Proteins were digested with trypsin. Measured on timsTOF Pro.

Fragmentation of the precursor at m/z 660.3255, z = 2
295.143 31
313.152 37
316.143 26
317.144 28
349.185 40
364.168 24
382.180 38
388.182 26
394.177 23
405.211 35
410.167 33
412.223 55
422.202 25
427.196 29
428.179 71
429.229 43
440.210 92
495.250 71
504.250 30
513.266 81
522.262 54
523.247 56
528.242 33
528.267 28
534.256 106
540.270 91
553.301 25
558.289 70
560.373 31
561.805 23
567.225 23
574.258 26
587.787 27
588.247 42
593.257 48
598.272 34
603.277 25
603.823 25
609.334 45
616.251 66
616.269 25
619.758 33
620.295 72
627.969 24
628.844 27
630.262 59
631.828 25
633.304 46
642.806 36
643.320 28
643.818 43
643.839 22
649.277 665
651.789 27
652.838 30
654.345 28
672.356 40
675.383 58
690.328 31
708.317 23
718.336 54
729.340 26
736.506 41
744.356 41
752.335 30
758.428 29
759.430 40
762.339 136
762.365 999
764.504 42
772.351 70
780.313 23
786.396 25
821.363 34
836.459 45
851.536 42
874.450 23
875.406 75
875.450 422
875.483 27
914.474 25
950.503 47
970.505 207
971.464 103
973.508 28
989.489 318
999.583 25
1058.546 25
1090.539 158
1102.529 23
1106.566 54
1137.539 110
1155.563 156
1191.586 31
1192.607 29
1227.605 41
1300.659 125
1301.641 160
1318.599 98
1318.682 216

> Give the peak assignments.
313.152 = b4-H2O, 317.144 = TTN internal, 388.182 = y3-NH3, 405.211 = y3, 427.196 = b5-H2O, 428.179 = b5-NH3, 429.229 = y7-H2O^2, 495.250 = y8^2, 534.256 = y4, 540.270 = b6-H2O, 558.289 = b6, 587.787 = y10-NH3^2, 649.277 = y5, 654.345 = b7-NH3, 744.356 = y6-H2O, 762.365 = y6, 786.396 = b8, 875.450 = y7, 989.489 = y8, 1090.539 = y9, 1191.586 = y10

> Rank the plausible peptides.
- GATTNLLDETER	99%

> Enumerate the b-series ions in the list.
b6 and b8.